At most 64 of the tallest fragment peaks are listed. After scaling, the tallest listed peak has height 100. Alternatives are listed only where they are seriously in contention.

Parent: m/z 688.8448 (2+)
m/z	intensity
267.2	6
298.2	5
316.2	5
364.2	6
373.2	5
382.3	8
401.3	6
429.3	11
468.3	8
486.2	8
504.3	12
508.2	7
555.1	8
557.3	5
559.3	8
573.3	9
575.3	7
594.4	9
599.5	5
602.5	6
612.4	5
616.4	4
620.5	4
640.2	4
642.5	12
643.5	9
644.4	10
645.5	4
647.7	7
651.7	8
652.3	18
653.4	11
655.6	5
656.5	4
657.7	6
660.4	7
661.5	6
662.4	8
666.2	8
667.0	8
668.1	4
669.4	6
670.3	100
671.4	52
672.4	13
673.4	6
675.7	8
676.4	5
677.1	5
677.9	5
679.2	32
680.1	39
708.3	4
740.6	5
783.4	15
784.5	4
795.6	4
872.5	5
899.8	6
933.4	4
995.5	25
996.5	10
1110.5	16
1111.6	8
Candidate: HEDPDNPAQLLK
ID confidence: very high
Theoretical neutral mass: 1375.6732 Da; Precursor error: +1.3 ppm; Share of listed intensity explained: 28%; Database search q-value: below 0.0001; Order taken from the database: H1-E2, P4-D5, P7-Q9, L11-K12
Peak labels: 267.2 [b2]; 364.2 [b3-H2O]; 373.2 [y3]; 382.3 [b3]; 559.3 [b10++]; 594.4 [b5]; 652.3 [y6-NH3]; 669.4 [y6]; 680.1 [precursor-H2O++]; 708.3 [b6]; 783.4 [y7]; 784.5 [y7 13C]; 995.5 [y9]; 996.5 [y9 13C]; 1110.5 [y10]; 1111.6 [y10 13C]

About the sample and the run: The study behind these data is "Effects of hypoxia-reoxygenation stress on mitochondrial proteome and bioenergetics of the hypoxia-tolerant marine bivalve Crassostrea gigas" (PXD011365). Species of origin: Magallana gigas. Recorded for this sample: material: gill mitochondria; extract: phosphoprotein-enriched mitochondrial proteins. The digest was prepared with trypsin. Fragments were measured at unit resolution, so match them within 0.5 m/z.